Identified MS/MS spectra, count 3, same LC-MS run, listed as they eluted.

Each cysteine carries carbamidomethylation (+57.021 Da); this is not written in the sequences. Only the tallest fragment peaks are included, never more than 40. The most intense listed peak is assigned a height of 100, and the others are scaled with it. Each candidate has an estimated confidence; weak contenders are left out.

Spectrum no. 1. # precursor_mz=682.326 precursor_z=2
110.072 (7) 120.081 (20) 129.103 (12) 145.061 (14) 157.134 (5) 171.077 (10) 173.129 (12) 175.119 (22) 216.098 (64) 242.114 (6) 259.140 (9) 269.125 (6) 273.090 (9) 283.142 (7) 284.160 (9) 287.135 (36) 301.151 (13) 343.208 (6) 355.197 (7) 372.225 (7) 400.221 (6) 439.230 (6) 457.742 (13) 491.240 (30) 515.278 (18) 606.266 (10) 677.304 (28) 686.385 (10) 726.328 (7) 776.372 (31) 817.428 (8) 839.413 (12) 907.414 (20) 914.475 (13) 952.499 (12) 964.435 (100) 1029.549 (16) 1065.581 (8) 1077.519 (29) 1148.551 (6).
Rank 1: SGAALGMVADCGVR
ID confidence: very strong
Formula: C54H94N18O19S2
Matched peaks: 175.12 is y1 | 491.24 is y4 | 606.27 is y5 | 677.30 is y6 | 776.37 is y7 | 907.41 is y8 | 964.44 is y9 | 1077.52 is y10 | 1148.55 is y11 | 145.06 is b2 | 216.10 is b3 | 287.14 is b4 | 400.22 is b5 | 269.13 is b4-H2O | 439.23 is b6-H2O | 259.14 is a4 | 372.23 is a5

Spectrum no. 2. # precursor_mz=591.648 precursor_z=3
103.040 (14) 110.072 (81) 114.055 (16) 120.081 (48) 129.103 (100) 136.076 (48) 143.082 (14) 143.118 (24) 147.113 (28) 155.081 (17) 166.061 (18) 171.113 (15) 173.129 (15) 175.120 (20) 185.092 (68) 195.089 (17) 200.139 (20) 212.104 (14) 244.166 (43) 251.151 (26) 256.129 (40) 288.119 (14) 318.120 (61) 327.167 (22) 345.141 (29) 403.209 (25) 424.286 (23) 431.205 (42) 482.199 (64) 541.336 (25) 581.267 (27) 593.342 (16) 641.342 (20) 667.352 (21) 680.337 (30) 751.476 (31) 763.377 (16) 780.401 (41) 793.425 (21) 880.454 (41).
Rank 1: [+42.0106]-AAAAKPNNLSLVVHGPGD
ID confidence: very strong
Formula: C77H125N23O25
Matched peaks: 288.12 is y3 | 345.14 is y4 | 482.20 is y5 | 581.27 is y6 | 680.34 is y7 | 793.43 is y8 | 880.45 is y9 | 114.06 is b1 | 185.09 is b2 | 256.13 is b3 | 327.17 is b4 | 780.40 is b8 | 763.38 is b8-NH3 | 143.08 is int AA | 155.08 is int GP | 195.09 is int HG | 200.14 is int AK | 212.10 is int PN | 110.07 is Imm-H

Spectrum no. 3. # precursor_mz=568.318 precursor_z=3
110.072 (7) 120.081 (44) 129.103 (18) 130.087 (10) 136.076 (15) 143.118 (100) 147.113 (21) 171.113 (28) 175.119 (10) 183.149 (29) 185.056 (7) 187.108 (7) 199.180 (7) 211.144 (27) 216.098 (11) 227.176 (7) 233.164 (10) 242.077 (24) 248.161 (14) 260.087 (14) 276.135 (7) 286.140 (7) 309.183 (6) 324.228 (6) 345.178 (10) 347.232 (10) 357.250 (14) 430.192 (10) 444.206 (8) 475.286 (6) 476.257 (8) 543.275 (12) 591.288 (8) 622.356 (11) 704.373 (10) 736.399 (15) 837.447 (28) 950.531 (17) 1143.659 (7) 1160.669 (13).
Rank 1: AVDSGIPLLTNFQVTK
ID confidence: very strong
Formula: C77H127N19O24
Matched peaks: 147.11 is y1 | 248.16 is y2 | 347.23 is y3 | 475.29 is y4 | 622.36 is y5 | 736.40 is y6 | 837.45 is y7 | 950.53 is y8 | 1160.67 is y10 | 171.11 is b2 | 286.14 is b3 | 430.19 is b5 | 543.28 is b6 | 129.10 is y1-H2O | 130.09 is y1-NH3 | 143.12 is a2 | 183.15 is int IP-CO | 199.18 is int LL-CO | 211.14 is int IP | 216.10 is int TN | 227.18 is int LL | 242.08 is int DSG-H2O | 260.09 is int DSG | 276.14 is int FQ | 324.23 is int IPL | 120.08 is Imm-F

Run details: Source species: Homo sapiens. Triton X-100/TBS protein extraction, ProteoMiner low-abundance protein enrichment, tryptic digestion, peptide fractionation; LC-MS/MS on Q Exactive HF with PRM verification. Experimental condition: material: liver tissue; method: LC-MS/MS, Q Exactive HF. For these spectra the fragmentation method was HCD.